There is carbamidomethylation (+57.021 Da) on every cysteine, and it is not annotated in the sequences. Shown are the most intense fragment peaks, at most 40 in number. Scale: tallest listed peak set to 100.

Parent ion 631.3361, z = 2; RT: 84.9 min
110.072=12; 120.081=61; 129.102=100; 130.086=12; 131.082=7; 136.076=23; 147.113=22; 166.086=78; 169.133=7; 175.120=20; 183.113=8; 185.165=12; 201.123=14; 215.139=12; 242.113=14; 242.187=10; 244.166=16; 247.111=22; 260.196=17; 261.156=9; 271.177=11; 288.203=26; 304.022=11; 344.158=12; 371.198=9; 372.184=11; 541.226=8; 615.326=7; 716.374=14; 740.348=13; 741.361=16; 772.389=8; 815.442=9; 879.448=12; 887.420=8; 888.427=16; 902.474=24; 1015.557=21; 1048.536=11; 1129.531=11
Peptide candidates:
1. VM(ox)LSVTWNAPK: 99%
Chemical formula: C57H92N14O16S
Theoretical neutral mass: 1260.6536 Da
Error: +3.2 ppm
Explained intensity: 35%
Bond coverage: 7 of 10
Protein match: Flavodoxin-like fold domain-containing protein (HCBAA847_2201, A0AAI8QH74)
Position in protein: 118-128
Observed mass: 1260.658 Da
Fragment matches: 147.113 -> y(1) | 244.166 -> y(2) | 615.326 -> y(5) | 716.374 -> y(6) | 815.442 -> y(7) | 902.474 -> y(8) | 1015.557 -> y(9) | 247.111 -> b(2) | 129.102 -> y(1)-H2O | 130.086 -> y(1)-NH3 | 183.113 -> b(2)-CH4SO

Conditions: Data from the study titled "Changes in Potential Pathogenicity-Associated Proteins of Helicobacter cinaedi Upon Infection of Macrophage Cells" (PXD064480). Sample source (organism): Helicobacter cinaedi CCUG 18818 = ATCC BAA-847. Recorded for this sample: strain: ATCC BAA-847. The proteins underwent trypsin digestion. Note that the instrument was Q Exactive HF.